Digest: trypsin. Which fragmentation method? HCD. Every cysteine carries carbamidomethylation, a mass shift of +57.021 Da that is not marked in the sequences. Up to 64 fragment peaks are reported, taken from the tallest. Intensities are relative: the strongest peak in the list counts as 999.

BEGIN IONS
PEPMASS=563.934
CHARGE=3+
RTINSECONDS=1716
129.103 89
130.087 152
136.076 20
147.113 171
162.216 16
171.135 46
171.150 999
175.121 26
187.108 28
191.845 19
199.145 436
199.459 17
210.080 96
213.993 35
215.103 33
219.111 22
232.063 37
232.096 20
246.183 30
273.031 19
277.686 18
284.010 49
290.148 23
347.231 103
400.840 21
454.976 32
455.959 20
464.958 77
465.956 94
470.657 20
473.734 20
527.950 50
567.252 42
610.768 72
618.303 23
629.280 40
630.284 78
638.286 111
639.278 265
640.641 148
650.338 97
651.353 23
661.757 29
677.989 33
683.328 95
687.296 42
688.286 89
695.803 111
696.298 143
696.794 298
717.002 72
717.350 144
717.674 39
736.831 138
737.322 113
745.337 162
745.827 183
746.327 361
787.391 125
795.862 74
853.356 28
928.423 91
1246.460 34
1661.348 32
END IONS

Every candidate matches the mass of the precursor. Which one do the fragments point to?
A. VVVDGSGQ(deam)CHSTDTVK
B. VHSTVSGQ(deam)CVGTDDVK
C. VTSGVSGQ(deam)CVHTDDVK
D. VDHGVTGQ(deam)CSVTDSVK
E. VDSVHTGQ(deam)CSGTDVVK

Pick A, VVVDGSGQ(deam)CHSTDTVK.

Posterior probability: 0.99
Peak labels: [(129.103, "y(1)-H2O"), (130.087, "y(1)-NH3"), (147.113, "y(1)"), (171.150, "a(2)"), (187.108, "int VD-CO"), (199.145, "b(2)"), (215.103, "int VD"), (246.183, "y(2)"), (347.231, "y(3)"), (567.252, "y(10)(2+)"), (610.768, "y(11)(2+)"), (639.278, "y(12)(2+)"), (650.338, "y(6)"), (696.794, "y(13)(2+)"), (737.322, "y(14)-H2O(2+)"), (746.327, "y(14)(2+)"), (787.391, "y(7)"), (795.862, "y(15)(2+)")]